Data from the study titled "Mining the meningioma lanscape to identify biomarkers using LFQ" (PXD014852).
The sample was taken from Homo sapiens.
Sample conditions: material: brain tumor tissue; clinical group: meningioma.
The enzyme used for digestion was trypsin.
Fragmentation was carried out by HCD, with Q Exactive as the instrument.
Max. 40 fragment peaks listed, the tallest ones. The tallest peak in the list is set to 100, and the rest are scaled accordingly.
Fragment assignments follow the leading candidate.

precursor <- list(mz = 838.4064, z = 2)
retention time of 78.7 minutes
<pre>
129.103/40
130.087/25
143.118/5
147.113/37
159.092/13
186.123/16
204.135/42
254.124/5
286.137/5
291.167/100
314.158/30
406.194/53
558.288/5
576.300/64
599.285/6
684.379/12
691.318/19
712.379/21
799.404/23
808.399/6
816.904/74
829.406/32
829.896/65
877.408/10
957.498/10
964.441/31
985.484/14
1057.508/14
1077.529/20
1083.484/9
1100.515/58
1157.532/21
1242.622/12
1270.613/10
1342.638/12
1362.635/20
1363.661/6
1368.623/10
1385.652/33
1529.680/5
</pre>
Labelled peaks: 147.11 [y1]; 204.14 [y2]; 291.17 [y3]; 406.19 [y4]; 576.30 [y6]; 691.32 [y7]; 877.41 [y8]; 964.44 [y9]; 1077.53 [y10]; 1362.64 [y13]; 314.16 [b2]; 599.29 [b5]; 712.38 [b6]; 799.40 [b7]; 985.48 [b8]; 1100.52 [b9]; 1157.53 [b10]; 1270.61 [b11]; 1385.65 [b12]; 1529.68 [b14]; 129.10 [y1-H2O]; 130.09 [y1-NH3]; 186.12 [y2-H2O]; 558.29 [y6-H2O]; 1083.48 [b9-NH3]; 1368.62 [b12-NH3]; 684.38 [a6]; 957.50 [a8]; 1242.62 [a11]; 829.41 [p-H2O^2]; 829.90 [p-NH3^2]; 159.09 [imm. W]
Best candidate: (+43.01)-NRPTSISWDGLDSGK
Confidence: 0.80
Not ruled out: anything else (prob. 0.20)
Precursor neutral mass: 1674.798 Da